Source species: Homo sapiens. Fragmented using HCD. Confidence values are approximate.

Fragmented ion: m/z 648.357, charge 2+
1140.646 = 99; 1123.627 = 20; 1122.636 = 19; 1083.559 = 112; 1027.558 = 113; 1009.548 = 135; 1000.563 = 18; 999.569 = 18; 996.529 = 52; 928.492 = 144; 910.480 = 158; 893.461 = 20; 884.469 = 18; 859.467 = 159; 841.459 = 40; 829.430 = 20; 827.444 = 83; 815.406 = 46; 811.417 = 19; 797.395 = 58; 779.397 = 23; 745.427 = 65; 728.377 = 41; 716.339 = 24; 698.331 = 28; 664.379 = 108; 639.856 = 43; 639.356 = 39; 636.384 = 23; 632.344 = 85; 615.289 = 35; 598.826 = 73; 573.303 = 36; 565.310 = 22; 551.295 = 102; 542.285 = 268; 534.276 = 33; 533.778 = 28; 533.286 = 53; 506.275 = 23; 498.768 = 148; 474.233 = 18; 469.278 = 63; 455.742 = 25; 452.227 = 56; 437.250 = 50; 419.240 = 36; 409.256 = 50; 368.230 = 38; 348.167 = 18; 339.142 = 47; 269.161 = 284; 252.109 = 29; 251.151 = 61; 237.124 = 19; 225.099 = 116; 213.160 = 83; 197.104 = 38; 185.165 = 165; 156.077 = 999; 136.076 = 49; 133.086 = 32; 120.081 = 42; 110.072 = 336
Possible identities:
  VLSHNLYTVLH (prob. 0.99)
Modifications: none | Bonds covered: 10 of 10 | From protein: Differentially expressed in FDCP 6 homolog (DEF6, Q9H4E7) | Protein's organism: Homo sapiens | Measured neutral mass: 1294.699 Da
Labelled peaks: imm H (110.072), imm Y (136.076), y1 (156.077), a2 (185.165), internal SH-CO (197.104), b2 (213.160), internal SH (225.099), y2-H2O (251.151), internal HN (252.109), y2 (269.161), internal SHN (339.142), y3 (368.230), a4 (409.256), b4-H2O (419.240), b4 (437.250), internal LSHN (452.227), b8-H2O^2 (455.742), y4 (469.278), y8^2 (498.768), b5-H2O (533.286), y9^2 (542.285), b5 (551.295), y10^2 (598.826), y5 (632.344), a6 (636.384), precursor-H2O^2 (639.356), precursor-H2O^2 M+1 (639.856), b6 (664.379), y6 (745.427), b7 (827.444), y7-H2O (841.459), y7 (859.467), b8-H2O (910.480), b8 (928.492), y8 (996.529), a9 (999.569), a9 M+1 (1000.563), b9-H2O (1009.548), b9 (1027.558), y9 (1083.559), b10-H2O (1122.636), b10-NH3 (1123.627), b10 (1140.646)